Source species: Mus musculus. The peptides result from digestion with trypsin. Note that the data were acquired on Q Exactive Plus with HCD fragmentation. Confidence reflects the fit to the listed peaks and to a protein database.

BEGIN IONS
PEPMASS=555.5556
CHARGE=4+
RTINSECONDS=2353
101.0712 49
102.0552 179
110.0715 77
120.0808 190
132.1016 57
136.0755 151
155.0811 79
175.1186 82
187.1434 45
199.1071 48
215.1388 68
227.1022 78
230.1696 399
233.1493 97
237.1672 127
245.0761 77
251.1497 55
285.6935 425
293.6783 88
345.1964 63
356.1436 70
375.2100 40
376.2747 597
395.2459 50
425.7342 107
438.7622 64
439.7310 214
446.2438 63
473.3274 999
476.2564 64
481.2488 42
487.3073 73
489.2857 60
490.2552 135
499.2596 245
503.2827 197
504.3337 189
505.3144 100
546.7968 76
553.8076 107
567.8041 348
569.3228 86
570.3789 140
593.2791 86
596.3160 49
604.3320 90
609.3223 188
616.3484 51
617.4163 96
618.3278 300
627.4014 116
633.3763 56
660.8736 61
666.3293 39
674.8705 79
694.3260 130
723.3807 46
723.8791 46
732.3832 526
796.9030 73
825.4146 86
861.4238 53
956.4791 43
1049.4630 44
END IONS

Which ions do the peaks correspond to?
102.0552 Imm-E; 155.0811 internal GP; 187.1434 internal TL-CO; 215.1388 internal TL; 230.1696 cleaved tag; 237.1672 y2++; 245.0761 internal DE; 285.6935 y3++; 345.1964 b1; 376.2747 y1; 395.2459 b3++; 438.7622 b4++; 473.3274 y2; 503.2827 b5++; 567.8041 b6++; 570.3789 y3; 609.3223 b7-H2O++; 618.3278 b7++; 627.4014 y4; 674.8705 b8++; 723.3807 b9-H2O++; 723.8791 b9-H2O++ isotope; 732.3832 b9++; 796.9030 b10++; 825.4146 b11++

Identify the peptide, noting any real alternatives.
(tmt)-DSK(tmt)SEETLDEGPPK(tmt), 0.99